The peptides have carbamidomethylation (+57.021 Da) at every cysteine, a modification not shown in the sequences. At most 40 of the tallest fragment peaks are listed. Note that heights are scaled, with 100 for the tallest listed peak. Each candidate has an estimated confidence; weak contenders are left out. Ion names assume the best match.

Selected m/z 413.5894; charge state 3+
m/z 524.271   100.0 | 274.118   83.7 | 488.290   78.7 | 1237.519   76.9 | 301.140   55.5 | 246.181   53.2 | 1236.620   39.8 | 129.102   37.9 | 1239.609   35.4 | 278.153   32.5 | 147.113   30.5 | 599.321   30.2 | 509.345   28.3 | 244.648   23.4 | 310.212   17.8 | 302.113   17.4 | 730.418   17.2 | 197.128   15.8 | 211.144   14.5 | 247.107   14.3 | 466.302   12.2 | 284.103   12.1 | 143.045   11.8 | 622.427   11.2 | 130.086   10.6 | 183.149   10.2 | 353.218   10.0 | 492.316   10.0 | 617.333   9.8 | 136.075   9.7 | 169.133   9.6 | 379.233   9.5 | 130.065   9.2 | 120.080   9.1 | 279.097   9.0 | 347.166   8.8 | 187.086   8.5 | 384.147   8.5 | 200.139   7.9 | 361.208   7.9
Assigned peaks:
y1+ +K 147.113
y2+ +M 278.153
y4+ +PI 488.290
y4++ 244.648
y5+ +E 617.333
y6+ +L 730.418
b2+ +AK 200.139
b5+ +PVL 509.345
b6+ +L 622.427
y1-H2O+ 129.102
y1-NH3+ 130.086
y5-H2O+ 599.321
b4-NH3+ 379.233
b5-NH3+ 492.316
int(PVL) 310.212
Peptide call: AKPVLLEPIMK, probability 99%
Mods: none; Precursor error: -0.4 ppm; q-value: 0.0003; Precursor neutral mass: 1237.746 Da

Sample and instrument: Digestion protease: trypsin. The data come from Orbitrap Fusion Lumos. Multiply charged fragments may be listed at their singly charged m/z, since the data were charge-deconvoluted.